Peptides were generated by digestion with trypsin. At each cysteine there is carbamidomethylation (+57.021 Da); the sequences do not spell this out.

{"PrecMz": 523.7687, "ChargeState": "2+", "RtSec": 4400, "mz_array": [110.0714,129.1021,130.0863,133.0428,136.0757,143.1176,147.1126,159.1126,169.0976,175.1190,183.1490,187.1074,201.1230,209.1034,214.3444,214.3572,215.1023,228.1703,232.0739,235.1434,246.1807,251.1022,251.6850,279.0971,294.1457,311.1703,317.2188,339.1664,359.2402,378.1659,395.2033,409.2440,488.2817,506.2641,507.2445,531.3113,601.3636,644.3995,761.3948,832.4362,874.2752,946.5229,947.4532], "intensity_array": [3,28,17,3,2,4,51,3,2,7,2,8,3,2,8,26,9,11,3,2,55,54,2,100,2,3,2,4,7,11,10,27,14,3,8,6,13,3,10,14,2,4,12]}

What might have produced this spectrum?
VDACIEALR (almost certain, 99%)

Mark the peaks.
Imm-C(cam) 133.04, y(1) 175.12, a(2) 187.11, b(2) 215.10, y(3) 359.24, y(4) 488.28, y(5) 601.36, y(6) 761.39, y(7) 832.44, y(8) 947.45

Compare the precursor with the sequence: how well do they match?
theoretical_mz=523.7686; error=+0.2 ppm.

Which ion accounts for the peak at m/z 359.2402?
mz=359.2402; ion=y(3); description=the last 3 residues (ALR), charge 1+

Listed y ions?
y1, y3, y4, y5, y6, y7 and y8.